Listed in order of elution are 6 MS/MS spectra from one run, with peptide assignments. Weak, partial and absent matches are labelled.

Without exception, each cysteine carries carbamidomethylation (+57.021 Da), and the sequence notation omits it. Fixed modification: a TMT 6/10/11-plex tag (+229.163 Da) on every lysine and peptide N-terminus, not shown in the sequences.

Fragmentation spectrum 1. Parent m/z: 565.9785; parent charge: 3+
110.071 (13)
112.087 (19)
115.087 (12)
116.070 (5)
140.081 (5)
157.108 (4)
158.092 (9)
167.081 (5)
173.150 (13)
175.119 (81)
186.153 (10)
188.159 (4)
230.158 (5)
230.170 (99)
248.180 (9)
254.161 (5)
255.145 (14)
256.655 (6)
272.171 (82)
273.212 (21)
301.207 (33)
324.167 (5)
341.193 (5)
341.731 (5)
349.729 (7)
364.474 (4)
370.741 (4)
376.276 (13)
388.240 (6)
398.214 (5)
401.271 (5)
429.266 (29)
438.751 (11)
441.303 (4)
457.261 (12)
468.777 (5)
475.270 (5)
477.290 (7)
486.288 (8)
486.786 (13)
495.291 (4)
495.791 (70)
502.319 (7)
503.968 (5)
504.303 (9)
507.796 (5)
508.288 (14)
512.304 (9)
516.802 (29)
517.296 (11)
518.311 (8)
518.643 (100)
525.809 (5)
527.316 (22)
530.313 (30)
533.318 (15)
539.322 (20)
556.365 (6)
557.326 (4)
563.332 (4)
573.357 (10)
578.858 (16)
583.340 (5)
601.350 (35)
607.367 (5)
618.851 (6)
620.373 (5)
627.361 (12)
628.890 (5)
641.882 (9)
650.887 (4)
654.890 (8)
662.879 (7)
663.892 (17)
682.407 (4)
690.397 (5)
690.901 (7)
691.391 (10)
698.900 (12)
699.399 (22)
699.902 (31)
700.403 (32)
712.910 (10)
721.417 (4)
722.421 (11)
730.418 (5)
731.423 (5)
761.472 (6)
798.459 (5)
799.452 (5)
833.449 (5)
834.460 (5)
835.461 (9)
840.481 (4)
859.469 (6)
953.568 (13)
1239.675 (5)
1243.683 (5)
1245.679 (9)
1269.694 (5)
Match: AQTAPTKTS[+79.9663]PR - 98%
Mods: phosphorylation on S9
Molecular formula: C64[13C]8H125N18[15N]2O24P
Fragment ions:
* 175.12 = y1
* 272.17 = y2
* 301.21 = b1
* 429.27 = b2
* 530.31 = b3
* 601.35 = b4
* 799.45 = b6
* 578.86 = b7 2+
* 157.11 = y1-H2O
* 158.09 = y1-NH3
* 254.16 = y2-H2O
* 255.15 = y2-NH3
* 341.19 = y3-H3PO4
* 512.30 = b3-H2O
* 583.34 = b4-H2O
* 620.37 = b8-H2O 2+
* 663.89 = b9-H3PO4 2+
* 273.21 = a1
* 401.27 = a2
* 502.32 = a3
* 573.36 = a4
* 533.32 = parent-H3PO4 3+
* 556.37 = int PTK
* 112.09 = imm. R-NH3
* 230.17 = intact tag

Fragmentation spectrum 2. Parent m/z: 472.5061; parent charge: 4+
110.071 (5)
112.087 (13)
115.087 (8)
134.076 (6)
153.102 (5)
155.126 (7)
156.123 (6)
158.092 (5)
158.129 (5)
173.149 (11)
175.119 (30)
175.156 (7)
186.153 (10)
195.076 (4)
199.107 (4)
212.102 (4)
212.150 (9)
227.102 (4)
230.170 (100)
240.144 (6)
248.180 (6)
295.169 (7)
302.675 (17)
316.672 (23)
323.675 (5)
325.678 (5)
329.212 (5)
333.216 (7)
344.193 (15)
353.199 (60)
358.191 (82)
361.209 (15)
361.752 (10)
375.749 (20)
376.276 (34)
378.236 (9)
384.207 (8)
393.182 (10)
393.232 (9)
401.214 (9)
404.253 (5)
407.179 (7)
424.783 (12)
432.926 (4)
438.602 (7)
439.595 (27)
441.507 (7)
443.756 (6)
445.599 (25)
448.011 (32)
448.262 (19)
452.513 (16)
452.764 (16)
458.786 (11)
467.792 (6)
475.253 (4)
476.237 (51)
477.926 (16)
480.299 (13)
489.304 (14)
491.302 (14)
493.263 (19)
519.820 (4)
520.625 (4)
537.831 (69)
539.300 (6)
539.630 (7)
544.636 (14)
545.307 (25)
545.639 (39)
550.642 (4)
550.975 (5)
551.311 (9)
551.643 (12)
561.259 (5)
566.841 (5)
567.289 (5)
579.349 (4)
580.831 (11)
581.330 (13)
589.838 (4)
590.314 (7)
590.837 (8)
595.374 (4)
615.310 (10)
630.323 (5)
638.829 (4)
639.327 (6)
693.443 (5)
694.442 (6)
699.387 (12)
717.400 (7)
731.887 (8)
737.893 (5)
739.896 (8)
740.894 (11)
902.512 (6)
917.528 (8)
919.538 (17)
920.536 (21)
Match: MDRT[+79.9663]PEKDK - 99%
Mods: phosphorylation on T4
Molecular formula: C69[13C]12H139N17[15N]3O26PS
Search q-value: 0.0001
Fragment ions:
* 376.28 = y1
* 491.30 = y2
* 424.78 = y3 2+
* 489.30 = y4 2+
* 537.83 = y5 2+
* 361.21 = b1
* 476.24 = b2
* 316.67 = b3 2+
* 407.18 = b4 2+
* 480.30 = y4-H2O 2+
* 579.35 = y6-H3PO4 2+
* 615.31 = b3-NH3
* 358.19 = b4-H3PO4 2+
* 333.22 = a1
* 448.01 = parent-H3PO4 4+
* 699.39 = int PEKD
* 112.09 = imm. R-NH3
* 230.17 = intact tag
* 448.26 = parent-H3PO4 4+ iso1

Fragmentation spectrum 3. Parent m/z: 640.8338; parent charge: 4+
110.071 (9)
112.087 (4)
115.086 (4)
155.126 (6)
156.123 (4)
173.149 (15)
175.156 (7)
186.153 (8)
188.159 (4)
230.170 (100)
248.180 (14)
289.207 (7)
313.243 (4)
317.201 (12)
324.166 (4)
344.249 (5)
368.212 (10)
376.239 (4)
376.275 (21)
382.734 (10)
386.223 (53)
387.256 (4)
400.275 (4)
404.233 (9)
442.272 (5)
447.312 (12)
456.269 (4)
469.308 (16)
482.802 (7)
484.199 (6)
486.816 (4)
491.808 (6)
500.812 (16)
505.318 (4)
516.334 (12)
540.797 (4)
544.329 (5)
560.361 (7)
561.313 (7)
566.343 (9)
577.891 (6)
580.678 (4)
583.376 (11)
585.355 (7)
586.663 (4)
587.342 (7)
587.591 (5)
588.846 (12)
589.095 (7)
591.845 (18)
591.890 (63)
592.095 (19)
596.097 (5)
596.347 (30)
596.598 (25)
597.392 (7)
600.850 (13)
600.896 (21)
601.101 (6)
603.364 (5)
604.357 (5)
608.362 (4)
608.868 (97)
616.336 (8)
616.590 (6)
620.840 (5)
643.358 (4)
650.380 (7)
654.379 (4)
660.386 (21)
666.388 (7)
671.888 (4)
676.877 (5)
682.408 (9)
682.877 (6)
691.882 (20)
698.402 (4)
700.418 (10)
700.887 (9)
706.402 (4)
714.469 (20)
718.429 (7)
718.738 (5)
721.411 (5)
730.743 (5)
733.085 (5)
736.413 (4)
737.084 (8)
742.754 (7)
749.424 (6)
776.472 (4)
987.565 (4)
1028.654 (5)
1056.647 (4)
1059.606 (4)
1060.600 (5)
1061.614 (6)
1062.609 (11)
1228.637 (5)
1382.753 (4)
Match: SS[+79.9663]PAAKPGST[+79.9663]PSRPSSAK - 45% / SS[+79.9663]PAAKPGS[+79.9663]TPSRPSSAK - 20% / SS[+79.9663]PAAKPGSTPS[+79.9663]RPSSAK - 10% / SS[+79.9663]PAAKPGSTPSRPSS[+79.9663]AK - 5%
Too few site-determining ions to place the modification firmly.
Fragment ions for the first candidate:
* 376.28 = y1
* 447.31 = y2
* 718.43 = y5
* 317.20 = b1
* 484.20 = b2
* 540.80 = b6 2+
* 516.33 = y3-H2O
* 603.36 = y4-H2O
* 700.42 = y5-H2O
* 643.36 = y11-H3PO4 2+
* 1382.75 = y12-H3PO4
* 691.88 = y12-H3PO4 2+
* 386.22 = b2-H3PO4
* 491.81 = b6-H3PO4 2+
* 289.21 = a1
* 616.34 = parent-H3PO4 4+
* 112.09 = imm. R-NH3
* 230.17 = intact tag
* 616.59 = parent-H3PO4 4+ iso1

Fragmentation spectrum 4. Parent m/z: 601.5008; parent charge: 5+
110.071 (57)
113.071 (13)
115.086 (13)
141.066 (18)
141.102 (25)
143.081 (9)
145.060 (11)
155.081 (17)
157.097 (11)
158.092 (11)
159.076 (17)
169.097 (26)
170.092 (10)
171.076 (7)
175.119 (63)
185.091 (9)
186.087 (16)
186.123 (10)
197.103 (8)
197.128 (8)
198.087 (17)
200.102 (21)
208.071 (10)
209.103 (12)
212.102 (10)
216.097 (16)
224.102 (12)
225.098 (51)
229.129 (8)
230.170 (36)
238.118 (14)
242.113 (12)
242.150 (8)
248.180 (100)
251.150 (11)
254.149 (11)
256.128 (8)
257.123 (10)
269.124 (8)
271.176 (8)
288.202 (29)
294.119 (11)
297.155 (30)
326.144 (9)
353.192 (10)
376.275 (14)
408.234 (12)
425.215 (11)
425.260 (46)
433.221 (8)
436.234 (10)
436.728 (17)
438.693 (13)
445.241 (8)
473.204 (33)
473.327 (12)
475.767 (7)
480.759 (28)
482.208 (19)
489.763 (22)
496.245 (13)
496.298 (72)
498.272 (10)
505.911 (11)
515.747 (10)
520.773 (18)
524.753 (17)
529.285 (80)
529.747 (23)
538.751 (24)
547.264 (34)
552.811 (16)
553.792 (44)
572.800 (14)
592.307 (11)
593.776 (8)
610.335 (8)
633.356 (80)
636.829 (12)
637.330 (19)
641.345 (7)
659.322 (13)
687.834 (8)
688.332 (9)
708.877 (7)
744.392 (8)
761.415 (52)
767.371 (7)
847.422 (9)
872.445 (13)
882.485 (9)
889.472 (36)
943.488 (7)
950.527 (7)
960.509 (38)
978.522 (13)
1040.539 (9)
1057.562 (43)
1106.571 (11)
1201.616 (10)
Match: S[+79.9663]HSSPASLQLGTGAGAAGSPAQQHAHLR - 50% / SHSS[+79.9663]PASLQLGTGAGAAGSPAQQHAHLR - 30% / SHS[+79.9663]SPASLQLGTGAGAAGSPAQQHAHLR - 15%
Too few site-determining ions to place the modification firmly.
Fragment ions for the first candidate:
* 175.12 = y1
* 288.20 = y2
* 425.26 = y3
* 496.30 = y4
* 633.36 = y5
* 761.42 = y6
* 889.47 = y7
* 445.24 = y7 2+
* 960.51 = y8
* 480.76 = y8 2+
* 1057.56 = y9
* 529.29 = y9 2+
* 353.19 = y9 3+
* 572.80 = y10 2+
* 1201.62 = y11
* 636.83 = y12 2+
* 438.69 = b6 2+
* 482.21 = b7 2+
* 538.75 = b8 2+
* 659.32 = b10 2+
* 687.83 = b11 2+
* 158.09 = y1-NH3
* 271.18 = y2-NH3
* 408.23 = y3-NH3
* 744.39 = y6-NH3
* 872.45 = y7-NH3
* 436.73 = y7-NH3 2+
* 943.49 = y8-NH3
* 1040.54 = y9-NH3
* 520.77 = y9-NH3 2+
* 592.31 = y11-H2O 2+
* 433.22 = b7-H3PO4 2+
* 473.20 = b7-H2O 2+
* 978.52 = b8-H3PO4
* 489.76 = b8-H3PO4 2+
* 529.75 = b8-H2O 2+
* 1106.57 = b9-H3PO4
* 553.79 = b9-H3PO4 2+
* 593.78 = b9-H2O 2+
* 610.34 = b10-H3PO4 2+
* 115.09 = int AA-CO
* 141.07 = int AS-H2O
* 141.10 = int PA-CO
* 143.08 = int AA
* 145.06 = int GS
* 157.10 = int SP-CO
* 159.08 = int AS
* 169.10 = int PA
* 185.09 = int SP
* 186.09 = int GAG
* 197.10 = int HS-CO
* 198.09 = int GTG-H2O
* 200.10 = int AQ
* 209.10 = int HA
* 216.10 = int GTG
* 224.10 = int GSP-H2O
* 225.10 = int HS
* 229.13 = int QQ-CO
* 238.12 = int SPA-H2O
* 242.11 = int GSP
* 242.15 = int LQ
* 251.15 = int HL
* 256.13 = int SPA
* 257.12 = int QQ
* 297.16 = int PAQ
* 425.22 = int PAQQ
* 110.07 = imm. H
* 230.17 = intact tag
* 637.33 = y12 2+ iso1
* 688.33 = b11 2+ iso1

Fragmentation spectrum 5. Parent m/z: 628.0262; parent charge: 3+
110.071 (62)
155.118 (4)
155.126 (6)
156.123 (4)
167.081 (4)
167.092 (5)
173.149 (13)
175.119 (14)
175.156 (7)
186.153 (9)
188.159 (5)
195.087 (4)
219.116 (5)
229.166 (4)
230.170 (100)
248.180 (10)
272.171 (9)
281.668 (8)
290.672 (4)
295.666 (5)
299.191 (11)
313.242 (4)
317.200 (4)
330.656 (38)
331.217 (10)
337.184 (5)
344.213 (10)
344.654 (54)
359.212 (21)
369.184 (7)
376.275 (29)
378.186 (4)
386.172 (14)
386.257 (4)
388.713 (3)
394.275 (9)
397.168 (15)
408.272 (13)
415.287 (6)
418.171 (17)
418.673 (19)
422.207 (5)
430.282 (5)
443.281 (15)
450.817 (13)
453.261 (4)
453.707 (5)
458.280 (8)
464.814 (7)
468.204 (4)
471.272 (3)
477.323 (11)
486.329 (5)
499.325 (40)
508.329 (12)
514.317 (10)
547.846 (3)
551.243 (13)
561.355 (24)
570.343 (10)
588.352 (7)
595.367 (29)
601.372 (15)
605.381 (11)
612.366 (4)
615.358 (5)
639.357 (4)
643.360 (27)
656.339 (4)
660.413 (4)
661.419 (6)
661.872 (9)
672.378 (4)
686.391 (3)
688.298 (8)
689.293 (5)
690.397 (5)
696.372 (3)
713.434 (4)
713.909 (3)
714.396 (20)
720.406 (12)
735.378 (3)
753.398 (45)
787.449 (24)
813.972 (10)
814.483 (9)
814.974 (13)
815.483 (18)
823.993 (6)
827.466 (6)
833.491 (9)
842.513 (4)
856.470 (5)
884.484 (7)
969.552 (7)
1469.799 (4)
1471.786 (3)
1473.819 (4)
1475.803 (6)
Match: EVKLS[+79.9663]PEGQK - 99%
Mods: phosphorylation on S5
Molecular formula: C72[13C]12H144N16[15N]3O26P
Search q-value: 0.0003
Fragment ions:
* 376.28 = y1
* 561.36 = y3
* 690.40 = y4
* 787.45 = y5
* 359.21 = b1
* 458.28 = b2
* 408.27 = b3 2+
* 464.81 = b4 2+
* 856.47 = y6-H3PO4
* 969.55 = y7-H3PO4
* 499.33 = b5-H3PO4 2+
* 547.85 = b6-H3PO4 2+
* 612.37 = b7-H3PO4 2+
* 331.22 = a1
* 430.28 = a2
* 595.37 = parent-H3PO4 3+
* 230.17 = intact tag

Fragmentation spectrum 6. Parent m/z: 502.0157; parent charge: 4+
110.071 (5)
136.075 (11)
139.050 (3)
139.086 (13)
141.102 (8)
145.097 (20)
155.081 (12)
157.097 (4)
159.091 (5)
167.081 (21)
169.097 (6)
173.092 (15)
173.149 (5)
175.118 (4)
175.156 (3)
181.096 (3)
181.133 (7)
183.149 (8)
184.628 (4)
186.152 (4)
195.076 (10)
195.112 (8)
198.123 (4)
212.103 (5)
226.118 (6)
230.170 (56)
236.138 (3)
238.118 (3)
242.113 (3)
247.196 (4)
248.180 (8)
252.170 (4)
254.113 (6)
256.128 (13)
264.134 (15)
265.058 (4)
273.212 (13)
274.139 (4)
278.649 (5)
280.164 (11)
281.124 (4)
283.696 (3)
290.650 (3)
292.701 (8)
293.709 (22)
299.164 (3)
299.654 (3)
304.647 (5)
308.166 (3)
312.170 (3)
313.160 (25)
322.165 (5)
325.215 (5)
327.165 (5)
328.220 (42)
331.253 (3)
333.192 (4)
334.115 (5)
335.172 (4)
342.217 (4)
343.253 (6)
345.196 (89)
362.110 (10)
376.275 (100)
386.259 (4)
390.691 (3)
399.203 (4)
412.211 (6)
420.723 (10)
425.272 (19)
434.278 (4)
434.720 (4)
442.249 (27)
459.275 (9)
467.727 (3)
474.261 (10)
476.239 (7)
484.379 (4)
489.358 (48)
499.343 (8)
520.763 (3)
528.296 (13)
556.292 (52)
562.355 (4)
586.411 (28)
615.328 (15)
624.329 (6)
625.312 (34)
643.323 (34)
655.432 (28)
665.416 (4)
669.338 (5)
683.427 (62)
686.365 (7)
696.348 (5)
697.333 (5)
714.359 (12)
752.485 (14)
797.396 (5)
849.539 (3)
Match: DPNSATATAPPS[+79.9663]PLK - 95%
Mods: phosphorylation on S12
Molecular formula: C79[13C]8H144N19[15N]2O30P
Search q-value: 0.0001
Fragment ions:
* 376.28 = y1
* 489.36 = y2
* 586.41 = y3
* 293.71 = y3 2+
* 474.26 = y6 2+
* 345.20 = b1
* 442.25 = b2
* 556.29 = b3
* 643.32 = b4
* 714.36 = b5
* 655.43 = y4-H3PO4
* 328.22 = y4-H3PO4 2+
* 752.49 = y5-H3PO4
* 849.54 = y6-H3PO4
* 425.27 = y6-H3PO4 2+
* 625.31 = b4-H2O
* 696.35 = b5-H2O
* 697.33 = b5-NH3
* 797.40 = b6-H2O
* 528.30 = a3
* 615.33 = a4
* 686.37 = a5
* 141.10 = int AP-CO
* 145.10 = int AT-CO
* 155.08 = int AT-H2O
* 169.10 = int AP
* 173.09 = int AT
* 195.11 = int PP
* 212.10 = int PN
* 256.13 = int TAT-H2O
* 265.06 = int PS[+79.9663]
* 274.14 = int TAT
* 362.11 = int PPS[+79.9663]
* 230.17 = intact tag

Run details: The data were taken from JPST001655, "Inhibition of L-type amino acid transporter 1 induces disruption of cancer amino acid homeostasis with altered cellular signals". The specimen is from Homo sapiens. Sample details: material: biliary tract cancer cells; strain: KKU-100; time: 15 min; extract: Fe(III)-IMAC phosphopeptide enrichment. Proteins were digested with trypsin. The mass spectrometer was Q Exactive.